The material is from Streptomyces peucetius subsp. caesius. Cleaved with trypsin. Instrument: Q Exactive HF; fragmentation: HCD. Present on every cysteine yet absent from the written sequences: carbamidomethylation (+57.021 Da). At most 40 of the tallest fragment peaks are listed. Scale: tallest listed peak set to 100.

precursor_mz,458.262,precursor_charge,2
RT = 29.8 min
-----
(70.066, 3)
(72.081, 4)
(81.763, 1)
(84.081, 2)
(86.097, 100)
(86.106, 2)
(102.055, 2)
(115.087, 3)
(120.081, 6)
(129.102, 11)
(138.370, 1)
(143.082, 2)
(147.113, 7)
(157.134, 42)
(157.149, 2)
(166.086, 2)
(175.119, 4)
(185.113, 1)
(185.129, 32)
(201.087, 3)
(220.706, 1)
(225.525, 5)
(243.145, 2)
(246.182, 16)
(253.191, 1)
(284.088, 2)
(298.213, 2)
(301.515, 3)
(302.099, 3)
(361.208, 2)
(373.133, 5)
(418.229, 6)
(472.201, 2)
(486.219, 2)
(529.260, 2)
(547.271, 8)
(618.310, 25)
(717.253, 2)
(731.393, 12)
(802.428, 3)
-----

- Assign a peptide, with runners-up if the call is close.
  LAIAEGDVK
Probability correct: 0.99

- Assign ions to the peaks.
  immonium V (72.081), immonium K-17 (84.081), immonium L/I (86.097), immonium E (102.055), y1-18 (129.102), y1 (147.113), a2 (157.134), b2 (185.129), internal-AE (201.087), y2 (246.182), internal-EGD-18 (284.088), b3 (298.213), internal-EGD (302.099), y3 (361.208), internal-AEGD (373.133), y4 (418.229), y5-18 (529.260), y5 (547.271), y6 (618.310), y7 (731.393), y8 (802.428)